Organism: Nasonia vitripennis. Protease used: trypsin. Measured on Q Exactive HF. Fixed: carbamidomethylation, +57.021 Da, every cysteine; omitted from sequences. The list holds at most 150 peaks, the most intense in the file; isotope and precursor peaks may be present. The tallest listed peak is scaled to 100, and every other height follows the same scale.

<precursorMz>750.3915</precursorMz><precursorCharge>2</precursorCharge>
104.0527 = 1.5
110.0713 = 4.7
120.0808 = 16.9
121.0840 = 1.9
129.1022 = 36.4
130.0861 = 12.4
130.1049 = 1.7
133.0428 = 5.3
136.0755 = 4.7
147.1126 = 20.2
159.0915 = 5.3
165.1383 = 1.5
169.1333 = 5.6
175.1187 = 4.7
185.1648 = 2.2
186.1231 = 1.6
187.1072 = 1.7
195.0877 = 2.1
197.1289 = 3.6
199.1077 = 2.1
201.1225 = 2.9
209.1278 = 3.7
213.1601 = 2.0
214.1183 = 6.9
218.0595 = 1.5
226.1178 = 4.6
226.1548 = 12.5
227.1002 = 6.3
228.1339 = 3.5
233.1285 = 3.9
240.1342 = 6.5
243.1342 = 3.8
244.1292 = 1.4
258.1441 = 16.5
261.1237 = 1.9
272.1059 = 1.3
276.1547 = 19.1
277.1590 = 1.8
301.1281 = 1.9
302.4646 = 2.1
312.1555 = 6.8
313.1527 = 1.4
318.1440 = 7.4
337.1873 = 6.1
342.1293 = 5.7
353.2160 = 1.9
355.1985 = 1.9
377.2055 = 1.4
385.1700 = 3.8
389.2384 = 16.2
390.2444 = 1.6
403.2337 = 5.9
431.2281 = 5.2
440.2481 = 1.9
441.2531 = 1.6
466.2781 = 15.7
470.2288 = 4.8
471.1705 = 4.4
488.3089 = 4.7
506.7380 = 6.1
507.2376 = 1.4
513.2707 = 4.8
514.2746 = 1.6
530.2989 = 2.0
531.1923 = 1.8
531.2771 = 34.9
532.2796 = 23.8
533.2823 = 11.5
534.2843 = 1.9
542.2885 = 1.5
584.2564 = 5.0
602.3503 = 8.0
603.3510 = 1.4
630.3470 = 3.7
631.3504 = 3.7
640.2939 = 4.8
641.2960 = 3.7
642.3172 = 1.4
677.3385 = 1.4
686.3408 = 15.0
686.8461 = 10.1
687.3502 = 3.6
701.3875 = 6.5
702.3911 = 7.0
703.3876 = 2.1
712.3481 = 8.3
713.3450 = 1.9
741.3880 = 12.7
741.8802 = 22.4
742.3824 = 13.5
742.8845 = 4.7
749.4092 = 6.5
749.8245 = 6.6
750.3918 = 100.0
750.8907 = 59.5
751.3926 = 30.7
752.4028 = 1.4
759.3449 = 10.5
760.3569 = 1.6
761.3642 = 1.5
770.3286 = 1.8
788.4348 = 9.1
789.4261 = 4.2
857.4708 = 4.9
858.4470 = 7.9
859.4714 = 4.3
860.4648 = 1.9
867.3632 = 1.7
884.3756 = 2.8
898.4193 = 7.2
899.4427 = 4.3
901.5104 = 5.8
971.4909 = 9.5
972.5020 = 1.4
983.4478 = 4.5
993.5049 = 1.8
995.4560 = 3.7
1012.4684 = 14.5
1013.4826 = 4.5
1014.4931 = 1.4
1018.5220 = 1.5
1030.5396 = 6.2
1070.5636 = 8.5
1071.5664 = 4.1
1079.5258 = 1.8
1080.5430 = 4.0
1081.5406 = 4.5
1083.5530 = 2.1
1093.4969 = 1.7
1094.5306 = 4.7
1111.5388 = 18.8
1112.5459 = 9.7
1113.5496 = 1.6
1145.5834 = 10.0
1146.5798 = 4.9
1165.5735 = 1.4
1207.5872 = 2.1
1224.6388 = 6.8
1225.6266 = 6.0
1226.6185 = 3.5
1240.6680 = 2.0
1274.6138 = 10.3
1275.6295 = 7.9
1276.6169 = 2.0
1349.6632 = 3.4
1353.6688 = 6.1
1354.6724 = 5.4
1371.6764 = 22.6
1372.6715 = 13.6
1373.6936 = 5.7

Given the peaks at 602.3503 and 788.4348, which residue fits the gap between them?
The spacing of 186.0845 matches tryptophan (W), whose residue mass is 186.0793.

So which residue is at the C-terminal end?
Lysine (K).

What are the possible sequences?
KPEDELWNVLEK, probability 99%

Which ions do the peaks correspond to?
y1-H2O+ = 129.10, y1-NH3+ = 130.09, y1-H2O+ 13C = 130.10, y1+ = 147.11, W immonium = 159.09, int VL-CO = 185.16, int NV-CO = 186.12, int PE-CO = 199.11, b2-NH3+ = 209.13, int VL = 213.16, int NV = 214.12, b2+ = 226.15, int PE = 227.10, int EL = 243.13, y2-H2O+ = 258.14, y2+ = 276.15, y2+ 13C = 277.16, int WN = 301.13, b3-H2O+ = 337.19, int PED = 342.13, b3+ = 355.20, y3+ = 389.24, y3+ 13C = 390.24, b4+ = 470.23, int PEDE = 471.17, y4+ = 488.31, b8++ = 506.74, b8++ 13C = 507.24, int PEDEL = 584.26, y5+ = 602.35, y5+ 13C = 603.35, b11++ = 677.34, y11++ = 686.34, y11++ 13C = 686.85, y11++ 13C2 = 687.35, b6+ = 712.35, b6+ 13C = 713.35, precursor-H2O++ = 741.39, precursor-NH3++ = 741.88, precursor-NH3++ 13C = 742.38, precursor-NH3++ 13C2 = 742.88, precursor++ = 750.39, precursor++ 13C = 750.89, precursor++ 13C2 = 751.39, int PEDELW = 770.33, y6+ = 788.43, b7+ = 898.42, y7+ = 901.51, b8-NH3+ = 995.46, b8+ = 1012.47, y8+ = 1030.54, b9+ = 1111.54, b9+ 13C = 1112.55, b9+ 13C2 = 1113.55, y9+ = 1145.58, y9+ 13C = 1146.58, b10-NH3+ = 1207.59, b10+ = 1224.64, y10+ = 1274.61, b11+ = 1353.67, b11+ 13C = 1354.67, y11+ = 1371.68, y11+ 13C = 1372.67

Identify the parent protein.
Reticulon-like protein (A0A7M7T9Y5), residues 301 to 312 (not unique: other genes encoding it, 3).

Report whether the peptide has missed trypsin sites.
No, none.